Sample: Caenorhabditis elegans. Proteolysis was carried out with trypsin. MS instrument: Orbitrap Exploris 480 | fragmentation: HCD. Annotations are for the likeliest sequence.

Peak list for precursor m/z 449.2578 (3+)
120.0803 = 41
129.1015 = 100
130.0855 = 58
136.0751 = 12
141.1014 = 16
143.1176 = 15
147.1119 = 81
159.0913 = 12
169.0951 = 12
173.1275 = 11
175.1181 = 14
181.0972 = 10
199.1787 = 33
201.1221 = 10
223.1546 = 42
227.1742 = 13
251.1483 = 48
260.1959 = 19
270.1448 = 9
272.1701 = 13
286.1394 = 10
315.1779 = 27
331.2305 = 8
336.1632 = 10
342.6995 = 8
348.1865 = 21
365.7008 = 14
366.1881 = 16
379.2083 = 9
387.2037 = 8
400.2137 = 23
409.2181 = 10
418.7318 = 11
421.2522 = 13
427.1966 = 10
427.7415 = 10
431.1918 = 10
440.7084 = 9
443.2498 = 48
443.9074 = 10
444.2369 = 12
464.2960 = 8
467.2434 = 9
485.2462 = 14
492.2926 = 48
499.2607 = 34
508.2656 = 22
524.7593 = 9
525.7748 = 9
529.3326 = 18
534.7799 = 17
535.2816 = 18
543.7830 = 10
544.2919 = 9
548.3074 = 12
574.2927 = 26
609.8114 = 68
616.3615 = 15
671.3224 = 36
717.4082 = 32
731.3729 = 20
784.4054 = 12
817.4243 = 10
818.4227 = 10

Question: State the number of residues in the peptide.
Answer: Peptide length = 13 residues.

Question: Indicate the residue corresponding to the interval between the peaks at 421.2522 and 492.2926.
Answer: gap=71.0404; residue=alanine (A); residue mass=71.0371

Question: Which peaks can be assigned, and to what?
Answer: 129.1015 = y1-H2O, 130.0855 = y1-NH3, 147.1119 = y1, 223.1546 = a2, 251.1483 = b2, 260.1959 = y2, 270.1448 = internal PTA, 286.1394 = internal TSP, 315.1779 = b6^2+, 331.2305 = y3, 365.7008 = b7^2+, 379.2083 = internal GIAH, 400.2137 = b8-H2O^2+, 409.2181 = b8^2+, 418.7318 = y8-H2O^2+, 421.2522 = b4, 427.7415 = y8^2+, 443.2498 = precursor-H2O^3+, 464.2960 = a5, 492.2926 = b5, 499.2607 = b10-H2O^2+, 508.2656 = b10^2+, 529.3326 = y5, 534.7799 = b11-H2O^2+, 535.2816 = b11-H2O^2+ isotope, 543.7830 = b11^2+, 548.3074 = y11^2+, 616.3615 = y6, 717.4082 = y7, 817.4243 = b8, 818.4227 = b8 isotope

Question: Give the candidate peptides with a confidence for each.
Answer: HLGIAHTSPTALK
Assignment confidence: near certain

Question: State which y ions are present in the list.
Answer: y1, y2, y3, y5, y6, y7, y8 and y11.

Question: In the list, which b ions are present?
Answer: b2, b4, b5, b6, b7, b8, b10 and b11.

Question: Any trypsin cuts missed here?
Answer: There are none.

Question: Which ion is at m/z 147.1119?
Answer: At m/z 147.1119: y1, corresponding to the last residue (K), charge 1+.